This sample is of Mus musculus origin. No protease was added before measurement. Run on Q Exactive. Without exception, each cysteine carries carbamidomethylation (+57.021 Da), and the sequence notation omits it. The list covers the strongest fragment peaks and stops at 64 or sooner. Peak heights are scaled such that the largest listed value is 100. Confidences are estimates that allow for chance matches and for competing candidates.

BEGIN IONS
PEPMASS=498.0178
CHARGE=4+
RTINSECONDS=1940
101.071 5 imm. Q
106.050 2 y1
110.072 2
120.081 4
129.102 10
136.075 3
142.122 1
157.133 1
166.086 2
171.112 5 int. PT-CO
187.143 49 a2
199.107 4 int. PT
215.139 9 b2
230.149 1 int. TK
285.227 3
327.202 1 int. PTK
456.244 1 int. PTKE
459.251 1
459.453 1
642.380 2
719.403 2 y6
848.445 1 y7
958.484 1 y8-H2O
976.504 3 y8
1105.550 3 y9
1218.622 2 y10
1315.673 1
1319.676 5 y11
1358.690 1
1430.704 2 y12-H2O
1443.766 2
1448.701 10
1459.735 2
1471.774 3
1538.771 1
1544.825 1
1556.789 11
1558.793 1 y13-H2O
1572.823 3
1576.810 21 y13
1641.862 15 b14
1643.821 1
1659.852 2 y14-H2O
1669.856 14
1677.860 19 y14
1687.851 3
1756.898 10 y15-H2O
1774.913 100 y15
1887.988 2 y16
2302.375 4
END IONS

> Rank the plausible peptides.
TLPTKETIEQEKRSEIS 99%

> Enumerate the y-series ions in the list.
y1, y6, y7, y8, y9, y10, y11, y13, y14, y15 and y16.

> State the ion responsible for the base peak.
m/z 1774.913 is y15: the last 15 residues (PTKETIEQEKRSEIS), charge 1+.

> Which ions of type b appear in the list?
b2 and b14.

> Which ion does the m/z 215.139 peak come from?
The annotation at m/z 215.139 is b2, which stands for the first 2 residues (TL), charge 1+.